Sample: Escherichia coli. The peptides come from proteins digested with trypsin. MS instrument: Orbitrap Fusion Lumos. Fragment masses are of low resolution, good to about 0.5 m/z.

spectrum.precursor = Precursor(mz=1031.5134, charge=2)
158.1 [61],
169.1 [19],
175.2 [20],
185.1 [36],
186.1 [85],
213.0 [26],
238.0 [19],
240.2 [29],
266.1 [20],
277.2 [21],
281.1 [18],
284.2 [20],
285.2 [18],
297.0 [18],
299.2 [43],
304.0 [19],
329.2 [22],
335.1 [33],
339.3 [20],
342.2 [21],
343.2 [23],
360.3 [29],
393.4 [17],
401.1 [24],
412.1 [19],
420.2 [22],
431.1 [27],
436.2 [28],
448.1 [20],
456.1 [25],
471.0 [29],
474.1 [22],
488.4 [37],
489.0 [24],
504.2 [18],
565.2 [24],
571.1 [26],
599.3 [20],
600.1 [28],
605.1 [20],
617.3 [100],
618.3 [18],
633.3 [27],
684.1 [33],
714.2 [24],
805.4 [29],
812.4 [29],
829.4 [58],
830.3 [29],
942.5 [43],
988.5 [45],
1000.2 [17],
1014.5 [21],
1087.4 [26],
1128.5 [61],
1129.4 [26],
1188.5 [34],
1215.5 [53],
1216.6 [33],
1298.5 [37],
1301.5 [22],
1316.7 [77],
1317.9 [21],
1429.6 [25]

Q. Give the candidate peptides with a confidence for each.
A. NAIGNYITSGELPDENARK (prob. 99%)

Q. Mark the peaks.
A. 158.1 -> a2; 169.1 -> b2-NH3; 186.1 -> b2; 281.1 -> b3-H2O; 299.2 -> b3; 339.3 -> b4-NH3; 488.4 -> y4; 599.3 -> y5-H2O or y11-H2O 2+; 617.3 -> y5; 618.3 -> y5 iso1; 633.3 -> b6; 812.4 -> y7-NH3; 829.4 -> y7; 942.5 -> y8; 1128.5 -> y10; 1129.4 -> y10 iso1; 1215.5 -> y11; 1216.6 -> y11 iso1; 1316.7 -> y12; 1429.6 -> y13

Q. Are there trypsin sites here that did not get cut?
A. Missed cleavages: 1; C-terminal to R18.

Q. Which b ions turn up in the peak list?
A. b2, b3 and b6.

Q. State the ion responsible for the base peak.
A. Peak m/z 617.3 -> y5: the last 5 residues (ENARK), charge 1+.

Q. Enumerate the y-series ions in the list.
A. y4, y5, y7, y8, y10, y11, y12 and y13.